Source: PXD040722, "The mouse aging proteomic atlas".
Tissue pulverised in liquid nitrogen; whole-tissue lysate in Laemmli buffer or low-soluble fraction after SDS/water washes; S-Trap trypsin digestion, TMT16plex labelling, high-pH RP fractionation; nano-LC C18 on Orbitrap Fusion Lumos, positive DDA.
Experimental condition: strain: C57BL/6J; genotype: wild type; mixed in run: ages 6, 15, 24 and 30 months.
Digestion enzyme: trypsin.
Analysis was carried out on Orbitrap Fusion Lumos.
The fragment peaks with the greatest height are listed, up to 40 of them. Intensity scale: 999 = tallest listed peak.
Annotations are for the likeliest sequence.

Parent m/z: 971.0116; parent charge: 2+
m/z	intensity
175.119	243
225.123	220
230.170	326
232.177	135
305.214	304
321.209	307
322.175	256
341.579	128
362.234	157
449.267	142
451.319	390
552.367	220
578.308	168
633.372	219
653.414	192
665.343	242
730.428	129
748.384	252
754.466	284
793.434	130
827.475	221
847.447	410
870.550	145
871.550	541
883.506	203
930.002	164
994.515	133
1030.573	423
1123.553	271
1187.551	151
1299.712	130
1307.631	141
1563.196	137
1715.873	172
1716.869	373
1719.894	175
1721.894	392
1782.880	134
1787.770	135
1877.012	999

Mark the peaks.
451.319 y(1)+, 552.367 y(2)+, 653.414 y(3)+, 754.466 y(4)+, 883.506 y(5)+, 1030.573 y(6)+, 362.234 b(1)+, 449.267 b(2)+, 578.308 b(3)+, 665.343 b(4)+, 1187.551 b(8)+, 1299.712 y(9)-CH4SO+, 748.384 b(5)-CH4SO+, 847.447 b(6)-CH4SO+, 994.515 b(7)-CH4SO+, 1123.553 b(8)-CH4SO+, 305.214 intact tag

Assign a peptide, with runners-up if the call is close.
1. (+304.21)-GSESM(+15.99)VFETTTK(+304.21) - 99%

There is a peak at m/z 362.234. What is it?
Ion b(1)+ is the peak at m/z 362.234: the first residue (G), charge 1+.

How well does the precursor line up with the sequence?
From the calculated m/z, 971.0102, an error of +1.5 ppm follows.

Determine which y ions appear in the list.
y1, y2, y3, y4, y5 and y6.

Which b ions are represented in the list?
b1, b2, b3, b4 and b8.